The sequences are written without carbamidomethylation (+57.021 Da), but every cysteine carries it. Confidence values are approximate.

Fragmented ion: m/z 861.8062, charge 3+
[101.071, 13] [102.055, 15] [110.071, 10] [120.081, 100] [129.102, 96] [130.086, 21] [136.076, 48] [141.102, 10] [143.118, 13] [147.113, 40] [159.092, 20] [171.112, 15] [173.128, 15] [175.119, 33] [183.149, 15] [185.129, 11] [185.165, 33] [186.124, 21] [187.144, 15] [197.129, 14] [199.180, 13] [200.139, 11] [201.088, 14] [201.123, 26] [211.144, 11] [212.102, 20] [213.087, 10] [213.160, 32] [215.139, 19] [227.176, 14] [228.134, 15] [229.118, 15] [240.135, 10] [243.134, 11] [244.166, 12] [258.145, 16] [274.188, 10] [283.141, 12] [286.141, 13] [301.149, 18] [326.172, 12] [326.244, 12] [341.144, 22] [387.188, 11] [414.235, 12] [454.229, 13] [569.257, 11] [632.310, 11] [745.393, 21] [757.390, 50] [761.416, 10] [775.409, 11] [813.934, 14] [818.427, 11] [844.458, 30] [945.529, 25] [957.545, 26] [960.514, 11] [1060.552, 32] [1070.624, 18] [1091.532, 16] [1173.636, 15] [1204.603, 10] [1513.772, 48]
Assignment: GKDLSMIVLLPNEIDGLQ(+0.98)KLEEK - 0.95
Elemental formula: C114H195N27O38S
Calculated monoisotopic mass: 2582.3877 Da
Error: +3.5 ppm
Order not fixed by the main ion series: G1-K2, S5-M6, P11-E13, G16-E22
Fragment assignments: immonium E (102.055), y1-H2O (129.102), y1-NH3 (130.086), y1 (147.113), b2 (186.124), y2-H2O (258.145), b3-H2O (283.141), IDG internal (286.141), b3 (301.149), IVL internal (326.244), PNE internal (341.144), y3-H2O (387.188), b4 (414.235), LPNE internal (454.229), PNEID internal (569.257), b6 (632.310), b7 (745.393), y13²⁺ (757.390), y14²⁺ (813.934), b8 (844.458), y8 (945.529), b9 (957.545), b18-H2O²⁺ (960.514), y9 (1060.552), b10 (1070.624), y10 (1173.636), y13 (1513.772)

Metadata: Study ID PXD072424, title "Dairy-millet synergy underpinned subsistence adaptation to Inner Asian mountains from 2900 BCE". Sampled organism(s): Homo sapiens. Recorded for this sample: material: dental calculus; extract: EDTA demineralization, FASP tryptic digest. Peptides were produced with trypsin as the protease. The measurements were made on Q Exactive HF.